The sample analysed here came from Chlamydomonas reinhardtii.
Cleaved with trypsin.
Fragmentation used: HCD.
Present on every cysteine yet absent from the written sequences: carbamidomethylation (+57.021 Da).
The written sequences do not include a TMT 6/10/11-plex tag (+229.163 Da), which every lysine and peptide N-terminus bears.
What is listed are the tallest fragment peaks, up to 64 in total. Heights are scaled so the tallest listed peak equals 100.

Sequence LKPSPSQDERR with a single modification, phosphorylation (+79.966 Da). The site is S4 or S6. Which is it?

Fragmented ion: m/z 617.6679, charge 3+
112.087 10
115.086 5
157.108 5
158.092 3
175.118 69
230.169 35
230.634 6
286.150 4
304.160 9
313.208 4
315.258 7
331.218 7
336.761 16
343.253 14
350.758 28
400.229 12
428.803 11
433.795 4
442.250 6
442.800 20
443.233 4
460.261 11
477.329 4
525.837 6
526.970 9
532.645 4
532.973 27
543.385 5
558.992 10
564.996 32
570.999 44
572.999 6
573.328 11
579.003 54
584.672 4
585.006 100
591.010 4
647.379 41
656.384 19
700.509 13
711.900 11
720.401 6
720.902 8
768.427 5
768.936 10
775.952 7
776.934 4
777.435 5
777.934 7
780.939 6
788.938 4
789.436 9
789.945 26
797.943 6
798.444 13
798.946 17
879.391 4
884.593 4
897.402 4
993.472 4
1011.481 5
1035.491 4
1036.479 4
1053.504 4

Placement on S6 fits b4 2+ at 442.800 and b4 at 884.593; placement on S4 does not. It is on S6, making the peptide LKPSPS[Phospho]QDERR.

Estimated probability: 0.95
Peak identities:
  585.006 parent-H3PO4 3+
  175.118 y1
  647.379 b8-H3PO4 2+
  230.169 whole tag
  350.758 b2 2+
  789.945 b10-H3PO4 2+
  442.800 b4 2+
  343.253 b1
  700.509 b2
  711.900 b9-H3PO4 2+
  460.261 y3
  112.087 Imm-R-NH3
  331.218 y2
  315.258 a1
  442.250 y3-H2O
  525.837 b6-H3PO4 2+
  230.634 y3 2+
  157.108 y1-H2O
  443.233 y3-NH3
  884.593 b4
  1053.504 y9-H3PO4
  286.150 int. ER
  313.208 y2-H2O
  433.795 b4-H2O 2+
  158.092 y1-NH3